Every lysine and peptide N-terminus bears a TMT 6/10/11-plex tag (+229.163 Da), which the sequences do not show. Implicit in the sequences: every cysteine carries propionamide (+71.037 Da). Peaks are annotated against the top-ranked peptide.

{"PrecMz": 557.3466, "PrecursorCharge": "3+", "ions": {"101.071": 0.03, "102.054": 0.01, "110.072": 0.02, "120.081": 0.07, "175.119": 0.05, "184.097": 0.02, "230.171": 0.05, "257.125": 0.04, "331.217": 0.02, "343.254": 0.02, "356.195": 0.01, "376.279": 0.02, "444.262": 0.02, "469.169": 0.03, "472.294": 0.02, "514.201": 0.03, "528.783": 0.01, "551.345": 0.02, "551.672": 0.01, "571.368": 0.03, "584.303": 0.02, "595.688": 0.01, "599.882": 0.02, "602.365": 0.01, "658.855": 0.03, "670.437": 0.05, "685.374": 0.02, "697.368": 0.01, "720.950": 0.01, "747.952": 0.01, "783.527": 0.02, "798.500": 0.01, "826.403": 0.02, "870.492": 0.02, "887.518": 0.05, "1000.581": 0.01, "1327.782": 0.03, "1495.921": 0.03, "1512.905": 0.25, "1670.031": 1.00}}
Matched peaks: y1+ +R = 175.119; y3++ +KE = 331.217; y5+ +PE = 887.518; y5++ = 444.262; y8++ +VVL = 599.882; y9+ +E = 1327.782; b1+ +I = 343.254; b2+ +E = 472.294; b3+ +V = 571.368; b4+ +V = 670.437; b5+ +L = 783.527; b9+ = 1495.921; y5-NH3+ = 870.492; prec-H2O+++ = 551.345; prec-NH3+++ = 551.672; prec+ = 1670.031; Imm-E = 102.054; whole tag = 230.171
Possible peptides:
1. IEVVLPEKER (prob. 0.99)
Intensity explained: 68% | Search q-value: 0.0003 | Measured neutral mass: 1669.018 Da

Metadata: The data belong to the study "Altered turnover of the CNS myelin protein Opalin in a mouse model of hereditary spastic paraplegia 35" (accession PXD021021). The material is from Mus musculus. Sample details: material: brain myelin; mixed conditions: wild type and FA2H knockout at 6, 13 and 17 months. The digestion used trypsin. The measurements were made on LTQ Orbitrap Velos. Processing: isotope clusters collapsed and converted to charge 1; other peaks left as measured.